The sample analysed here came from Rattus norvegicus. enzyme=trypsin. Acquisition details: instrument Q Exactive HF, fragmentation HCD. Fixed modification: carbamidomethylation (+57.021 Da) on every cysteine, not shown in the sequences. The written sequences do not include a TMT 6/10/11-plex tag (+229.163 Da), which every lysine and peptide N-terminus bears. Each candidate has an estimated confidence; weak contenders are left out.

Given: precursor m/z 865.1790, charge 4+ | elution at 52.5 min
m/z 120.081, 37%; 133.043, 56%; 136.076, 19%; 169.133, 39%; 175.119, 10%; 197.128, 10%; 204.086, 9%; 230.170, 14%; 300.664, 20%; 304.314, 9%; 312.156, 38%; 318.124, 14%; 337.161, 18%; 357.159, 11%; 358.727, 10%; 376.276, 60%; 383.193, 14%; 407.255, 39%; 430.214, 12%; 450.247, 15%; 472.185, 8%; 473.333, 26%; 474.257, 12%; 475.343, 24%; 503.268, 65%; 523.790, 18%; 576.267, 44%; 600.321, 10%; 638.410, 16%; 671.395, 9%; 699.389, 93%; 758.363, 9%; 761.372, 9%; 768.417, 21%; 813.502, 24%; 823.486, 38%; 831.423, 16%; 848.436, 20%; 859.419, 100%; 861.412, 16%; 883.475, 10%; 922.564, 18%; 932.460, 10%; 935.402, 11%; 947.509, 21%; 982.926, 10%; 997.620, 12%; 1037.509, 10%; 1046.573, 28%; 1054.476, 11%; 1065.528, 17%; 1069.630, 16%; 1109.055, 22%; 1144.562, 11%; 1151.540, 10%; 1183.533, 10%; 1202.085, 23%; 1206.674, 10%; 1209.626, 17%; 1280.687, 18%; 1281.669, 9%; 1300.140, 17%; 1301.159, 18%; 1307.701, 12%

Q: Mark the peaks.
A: y1 +K at 376.276, y2 +V at 475.343, y3 +Y at 638.410, y5 +GQ at 823.486, y6 +V at 922.564, y7 +F at 1069.630, y8 +H at 1206.674, y11^2+ +EVT at 768.417, y13^2+ +TE at 883.475, y16^2+ +GCF at 1065.528, y17^2+ +S at 1109.055, y18^2+ +A at 1144.562, y19^2+ +D at 1202.085, y21^2+ +PV at 1300.140, b3 +DSA at 503.268, b4 +P at 600.321, b5 +V at 699.389, b6 +C at 859.419, b8-18 at 1037.509, a5 at 671.395, a6 at 831.423, internal-PV-28 at 169.133, internal-PV at 197.128, internal-PVD at 312.156, internal-PVC at 357.159, internal-PVDA at 383.193, internal-CPVD at 472.185, imm(F) at 120.081, imm(C(cam)) at 133.043, imm(Y) at 136.076, whole tag at 230.170

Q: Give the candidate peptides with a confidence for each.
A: DSAPVCPVDASGCFTEEVTHFVGQYVK, 0.99

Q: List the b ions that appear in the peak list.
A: b3, b4, b5 and b6.

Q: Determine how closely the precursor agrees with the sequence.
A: Theoretical m/z = 865.1757, thus error = +3.8 ppm.